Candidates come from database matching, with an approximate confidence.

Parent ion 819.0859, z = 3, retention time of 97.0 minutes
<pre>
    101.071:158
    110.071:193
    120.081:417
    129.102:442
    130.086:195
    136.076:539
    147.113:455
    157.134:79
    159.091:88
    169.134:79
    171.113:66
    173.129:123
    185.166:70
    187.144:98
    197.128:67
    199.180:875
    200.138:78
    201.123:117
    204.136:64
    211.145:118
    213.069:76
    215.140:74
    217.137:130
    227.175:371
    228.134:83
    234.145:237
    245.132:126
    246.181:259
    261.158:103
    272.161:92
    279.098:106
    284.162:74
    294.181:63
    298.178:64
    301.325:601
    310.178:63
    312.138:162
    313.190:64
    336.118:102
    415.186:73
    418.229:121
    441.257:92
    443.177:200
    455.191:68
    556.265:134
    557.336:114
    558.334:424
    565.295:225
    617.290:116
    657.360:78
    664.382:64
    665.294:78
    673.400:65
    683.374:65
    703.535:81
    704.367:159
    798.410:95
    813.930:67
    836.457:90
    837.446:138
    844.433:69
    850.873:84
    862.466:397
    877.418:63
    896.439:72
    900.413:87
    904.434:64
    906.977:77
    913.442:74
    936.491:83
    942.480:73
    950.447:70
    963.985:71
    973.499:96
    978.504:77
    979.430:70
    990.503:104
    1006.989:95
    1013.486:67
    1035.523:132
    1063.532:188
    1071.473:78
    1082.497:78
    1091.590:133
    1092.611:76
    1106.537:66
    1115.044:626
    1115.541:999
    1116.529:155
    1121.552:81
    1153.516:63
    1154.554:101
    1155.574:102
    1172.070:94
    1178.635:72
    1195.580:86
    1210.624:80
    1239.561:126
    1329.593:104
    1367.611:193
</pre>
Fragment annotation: {"y1 +K": 147.113, "y2 +V": 246.181, "y4 +GD": 418.229, "y5 +F": 565.295, "y8 +PTV": 862.466, "y14^2": 813.930, "y16^2 +AD": 906.977, "y17^2 +A": 942.480, "y21^2": 1063.532, "y22^2 +C": 1115.044, "b2 +LL": 227.175, "b18^2": 896.439, "y1-H2O": 129.102, "y1-NH3": 130.086, "y9-NH3": 973.499, "y22-NH3^2": 1106.537, "a2": 199.180, "PTV internal": 298.178, "PTVFGD internal": 617.290, "Q immonium": 101.071, "F immonium": 120.081, "Y immonium": 136.076, "y22^2 iso1": 1115.541}
Putative peptide: LLCGGGAAADRGYFIQPTVFGDVK
Probability correct: 90%
Elemental formula: C111H171N29O32S | Calculated mass: 2454.2366 Da | Precursor mass error: -0.3 ppm | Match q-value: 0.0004 | Species: Mus musculus | Residues the ladder does not order: G4-A7, A9-D10, R11-Q16, P17-T18, G21-D22

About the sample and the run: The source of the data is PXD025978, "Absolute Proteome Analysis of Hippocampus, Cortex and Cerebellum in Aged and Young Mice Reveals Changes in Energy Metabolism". Organism(s): Mus musculus. Recorded for this sample: strain: C57BL/10J; extract: SDS lysate, MED FASP LysC and trypsin digest. Protein cleavage by trypsin. Acquired on Q Exactive HF with HCD.